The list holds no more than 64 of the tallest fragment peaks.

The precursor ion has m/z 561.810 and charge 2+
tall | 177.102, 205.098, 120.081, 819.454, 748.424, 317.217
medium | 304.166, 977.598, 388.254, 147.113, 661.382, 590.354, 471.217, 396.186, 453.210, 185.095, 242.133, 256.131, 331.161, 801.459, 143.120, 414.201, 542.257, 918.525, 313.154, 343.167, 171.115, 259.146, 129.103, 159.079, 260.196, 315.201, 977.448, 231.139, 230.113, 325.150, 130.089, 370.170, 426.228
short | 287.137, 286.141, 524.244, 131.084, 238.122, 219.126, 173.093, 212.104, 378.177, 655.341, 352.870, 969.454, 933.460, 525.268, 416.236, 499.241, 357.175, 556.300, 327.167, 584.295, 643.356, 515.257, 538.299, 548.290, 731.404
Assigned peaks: 147.113 = y1 +K, 260.196 = y2 +I, 317.217 = y3 +G, 388.254 = y4 +A, 590.354 = y6 +TT, 661.382 = y7 +A, 748.424 = y8 +S, 819.454 = y9 +A, 918.525 = y10 +V, 205.098 = b2 +GF, 304.166 = b3 +V, 129.103 = y1-H2O, 731.404 = y8-NH3, 801.459 = y9-H2O, 515.257 = b6-H2O, 177.102 = a2, 173.093 = internal AT, 212.104 = internal ASA-H2O, 230.113 = internal ASA, 331.161 = internal ASAT, 120.081 = immonium F
First choice: GFVASATTAGIK
ID confidence: 0.99
Cleavages seen: 9 of 11
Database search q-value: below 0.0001
Species: Corynebacterium glutamicum
Precursor neutral mass: 1121.605 Da
Order taken from the database: G1-F2

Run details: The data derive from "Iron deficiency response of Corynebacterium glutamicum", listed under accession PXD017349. Sample: Corynebacterium glutamicum ATCC 13032. Sample conditions: strain: ATCC 13032; genotype: wild type; material: cells; medium: glucose minimal medium; time: late exponential phase; treatment: regular iron; dose: 36 µM iron. Enzymatic digestion was performed using trypsin. The mass spectrometer used for acquisition was TripleTOF 6600.